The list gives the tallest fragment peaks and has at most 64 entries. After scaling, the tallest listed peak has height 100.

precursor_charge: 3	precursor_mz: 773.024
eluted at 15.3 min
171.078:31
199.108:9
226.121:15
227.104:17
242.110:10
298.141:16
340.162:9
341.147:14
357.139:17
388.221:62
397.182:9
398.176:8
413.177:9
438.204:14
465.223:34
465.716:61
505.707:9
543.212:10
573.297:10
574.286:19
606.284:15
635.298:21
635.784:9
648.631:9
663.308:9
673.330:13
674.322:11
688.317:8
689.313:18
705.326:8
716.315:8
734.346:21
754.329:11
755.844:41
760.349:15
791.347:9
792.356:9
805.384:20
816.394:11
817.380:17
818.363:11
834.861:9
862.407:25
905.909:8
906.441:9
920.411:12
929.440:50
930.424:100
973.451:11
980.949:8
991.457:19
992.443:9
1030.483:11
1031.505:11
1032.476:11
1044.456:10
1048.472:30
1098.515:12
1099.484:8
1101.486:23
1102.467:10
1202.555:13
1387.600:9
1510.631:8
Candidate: DYLAFHPFDTGM(ox)TLGQGM(cam)SR [doubtful, 30%] or something else [leaning, 70%]
Precursor neutral mass: 2316.050 Da
Fragment assignments:
606.284	y11(2+)
635.298	y5
805.384	y7
905.909	b16(2+)
906.441	y8
973.451	b8-H2O
991.457	b8

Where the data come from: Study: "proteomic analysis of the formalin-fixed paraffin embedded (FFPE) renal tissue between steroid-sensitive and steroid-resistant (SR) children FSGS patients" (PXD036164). The origin of the sample is Homo sapiens. Cleavage enzyme: trypsin. The peptide ions were fragmented by HCD; the mass spectrometer was Q Exactive HF.